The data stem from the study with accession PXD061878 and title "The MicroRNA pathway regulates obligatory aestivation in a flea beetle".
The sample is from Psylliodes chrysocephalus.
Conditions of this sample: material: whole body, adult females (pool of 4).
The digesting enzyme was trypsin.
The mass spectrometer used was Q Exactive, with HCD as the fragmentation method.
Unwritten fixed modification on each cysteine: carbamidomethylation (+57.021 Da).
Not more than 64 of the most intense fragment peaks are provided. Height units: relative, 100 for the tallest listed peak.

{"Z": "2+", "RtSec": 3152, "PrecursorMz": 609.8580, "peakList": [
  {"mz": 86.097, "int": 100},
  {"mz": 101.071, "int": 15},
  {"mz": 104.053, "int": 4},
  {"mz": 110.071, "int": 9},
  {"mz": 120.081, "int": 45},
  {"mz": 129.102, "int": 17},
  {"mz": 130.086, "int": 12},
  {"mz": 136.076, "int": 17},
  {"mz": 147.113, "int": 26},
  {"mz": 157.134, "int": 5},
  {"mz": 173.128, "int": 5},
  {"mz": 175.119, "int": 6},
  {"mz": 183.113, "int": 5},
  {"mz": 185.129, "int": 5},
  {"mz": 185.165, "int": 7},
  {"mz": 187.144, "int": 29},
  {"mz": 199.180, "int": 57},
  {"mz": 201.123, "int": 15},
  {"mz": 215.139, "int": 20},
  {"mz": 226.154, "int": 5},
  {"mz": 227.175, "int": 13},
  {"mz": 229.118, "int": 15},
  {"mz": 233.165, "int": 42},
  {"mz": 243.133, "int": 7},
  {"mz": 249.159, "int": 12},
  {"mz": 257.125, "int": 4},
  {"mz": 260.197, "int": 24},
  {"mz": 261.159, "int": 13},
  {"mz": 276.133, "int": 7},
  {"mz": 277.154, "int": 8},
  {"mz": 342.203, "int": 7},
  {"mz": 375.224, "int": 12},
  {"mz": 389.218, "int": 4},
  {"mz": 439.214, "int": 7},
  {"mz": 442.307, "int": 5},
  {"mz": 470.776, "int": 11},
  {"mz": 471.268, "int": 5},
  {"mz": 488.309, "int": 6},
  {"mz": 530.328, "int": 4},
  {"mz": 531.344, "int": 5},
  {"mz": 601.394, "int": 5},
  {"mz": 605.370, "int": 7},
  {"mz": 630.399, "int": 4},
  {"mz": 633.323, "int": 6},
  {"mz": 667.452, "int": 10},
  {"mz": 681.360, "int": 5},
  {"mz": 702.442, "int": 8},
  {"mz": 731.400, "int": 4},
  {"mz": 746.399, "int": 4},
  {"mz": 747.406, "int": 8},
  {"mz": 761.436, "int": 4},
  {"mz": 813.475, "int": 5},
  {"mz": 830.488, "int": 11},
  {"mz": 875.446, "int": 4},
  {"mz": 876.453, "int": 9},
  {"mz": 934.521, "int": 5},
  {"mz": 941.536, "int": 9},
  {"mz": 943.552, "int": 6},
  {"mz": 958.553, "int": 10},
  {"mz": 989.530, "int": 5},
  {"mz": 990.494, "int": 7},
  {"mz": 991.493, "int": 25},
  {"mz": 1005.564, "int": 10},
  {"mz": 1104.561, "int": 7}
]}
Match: LFQQTLIDIK
Estimated confidence: high, 99%
Chemical formula: C57H95N13O16 | Error: -0.4 ppm | Backbone bonds with an ion: 8 of 9 | Stretches of unproven order: L1-F2
Peak annotations:
86.097,imm(L/I)
101.071,imm(Q)
120.081,imm(F)
129.102,y1-18
130.086,y1-17
147.113,y1
187.144,internal TL-28
199.180,internal LI-28
201.123,internal ID-28
215.139,internal TL
227.175,internal LI
229.118,internal ID
233.165,a2
257.125,internal QQ
260.197,y2
261.159,b2
276.133,internal FQ
342.203,internal LID
375.224,y3
389.218,b3
470.776,y8-18(2+)
471.268,y8-17(2+)
488.309,y4
601.394,y5
702.442,y6
731.400,b6
813.475,y7-17
830.488,y7
941.536,y8-17
958.553,y8